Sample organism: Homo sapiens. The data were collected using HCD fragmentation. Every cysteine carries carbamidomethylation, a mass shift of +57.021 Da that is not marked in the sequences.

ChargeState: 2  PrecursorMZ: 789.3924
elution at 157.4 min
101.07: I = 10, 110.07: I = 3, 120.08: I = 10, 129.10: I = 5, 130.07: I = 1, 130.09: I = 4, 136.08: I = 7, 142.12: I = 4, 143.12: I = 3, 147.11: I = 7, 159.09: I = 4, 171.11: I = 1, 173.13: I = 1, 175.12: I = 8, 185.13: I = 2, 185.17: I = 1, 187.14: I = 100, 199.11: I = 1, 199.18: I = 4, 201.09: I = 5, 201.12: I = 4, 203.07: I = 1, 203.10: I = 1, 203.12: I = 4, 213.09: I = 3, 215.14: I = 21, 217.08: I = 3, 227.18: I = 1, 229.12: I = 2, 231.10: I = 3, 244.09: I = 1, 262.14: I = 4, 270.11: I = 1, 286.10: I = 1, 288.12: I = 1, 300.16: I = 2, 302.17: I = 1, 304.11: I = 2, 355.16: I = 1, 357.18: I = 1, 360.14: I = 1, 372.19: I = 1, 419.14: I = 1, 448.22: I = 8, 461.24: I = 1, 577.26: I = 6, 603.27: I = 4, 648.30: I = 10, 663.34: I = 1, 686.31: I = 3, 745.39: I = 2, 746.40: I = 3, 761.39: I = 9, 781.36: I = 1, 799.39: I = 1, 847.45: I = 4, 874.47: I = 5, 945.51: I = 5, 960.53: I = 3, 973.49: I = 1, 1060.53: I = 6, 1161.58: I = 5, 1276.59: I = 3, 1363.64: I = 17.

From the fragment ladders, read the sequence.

The precursor has m/z 789.3924 and charge 2+, which gives a neutral mass of 1576.770 Da.

y ions read from the C-terminal end; the starting point is water plus a proton (19.018):
y1 147.11: +128.09 = K
y2 262.14: +115.03 = D
y3 448.22: +186.08 = W
y4 577.26: +129.04 = E
y5 648.30: +71.04 = A
y6 761.39: +113.09 = L/I
y7 874.47: +113.08 = L/I
y8 945.51: +71.04 = A
y9 1060.53: +115.02 = D
y10 1161.58: +101.05 = T
y12 1363.64: +202.06 = a gap that fits A + M, or D + S (order open)
What remains between the final y ion and the whole peptide (MH+)? 214.14 = a gap that fits L/I + T (order open)

b series read N-terminus first; origin at a proton (1.007):
b2 215.14: +214.13 = a gap that fits L/I + T (order open)
b3 302.17: +87.03 = S

Between the cleavages of b 302.17 and y 1161.58, by the precursor mass: 115.03 = D

Reading, N- to C-terminus: [gap 214.13]SDTDALLAEWDK (unresolved stretches are given as masses). Read L as L or I.

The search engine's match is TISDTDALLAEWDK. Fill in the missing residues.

214.13: TI, 214.132 by calculation
Peptide mass: 1576.762 Da (calculated).

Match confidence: 99%
Explained peaks: [(129.10, "y1-H2O"), (130.09, "y1-NH3"), (147.11, "y1"), (159.09, "immonium W"), (173.13, "IS-CO internal"), (185.13, "AL internal"), (187.14, "a2"), (199.18, "LL-CO internal"), (201.09, "AE internal"), (201.12, "IS internal"), (203.07, "SD internal"), (215.14, "b2"), (217.08, "DT internal"), (227.18, "LL internal"), (262.14, "y2"), (270.11, "TDA-H2O internal"), (286.10, "SDT-H2O internal"), (288.12, "TDA internal"), (300.16, "DAL internal"), (302.17, "b3"), (304.11, "SDT internal"), (419.14, "SDTD internal"), (448.22, "y3"), (577.26, "y4"), (648.30, "y5"), (686.31, "b7-H2O"), (761.39, "y6"), (799.39, "b8-H2O"), (874.47, "y7"), (945.51, "y8"), (1060.53, "y9"), (1161.58, "y10"), (1363.64, "y12")]